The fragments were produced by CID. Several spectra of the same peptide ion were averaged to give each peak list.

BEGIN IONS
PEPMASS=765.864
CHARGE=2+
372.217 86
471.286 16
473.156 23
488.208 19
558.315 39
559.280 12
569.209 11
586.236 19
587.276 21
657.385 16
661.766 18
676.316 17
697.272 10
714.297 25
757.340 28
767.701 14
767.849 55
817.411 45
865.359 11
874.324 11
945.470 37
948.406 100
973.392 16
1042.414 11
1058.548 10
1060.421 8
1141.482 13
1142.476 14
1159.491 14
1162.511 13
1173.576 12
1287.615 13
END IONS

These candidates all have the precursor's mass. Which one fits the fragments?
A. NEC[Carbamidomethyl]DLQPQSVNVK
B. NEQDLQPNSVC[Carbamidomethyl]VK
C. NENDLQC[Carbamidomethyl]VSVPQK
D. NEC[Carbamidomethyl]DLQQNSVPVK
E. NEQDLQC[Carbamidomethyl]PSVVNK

NENDLQC[Carbamidomethyl]VSVPQK, labeled C. Matched b and y fragment ions: 1 for A, 1 for B, 16 for C, 1 for D and 1 for E.

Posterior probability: 0.99
Annotated peaks: 372.217 [y3], 471.286 [y4], 473.156 [b4], 558.315 [y5], 569.209 [b5-NH3], 586.236 [b5], 657.385 [y6], 697.272 [b6-NH3], 714.297 [b6], 757.340 [p-NH3 2+], 817.411 [y7], 874.324 [b7], 945.470 [y8], 973.392 [b8], 1042.414 [b9-H2O], 1058.548 [y9], 1060.421 [b9], 1141.482 [b10-H2O], 1142.476 [b10-NH3], 1159.491 [b10], 1173.576 [y10], 1287.615 [y11]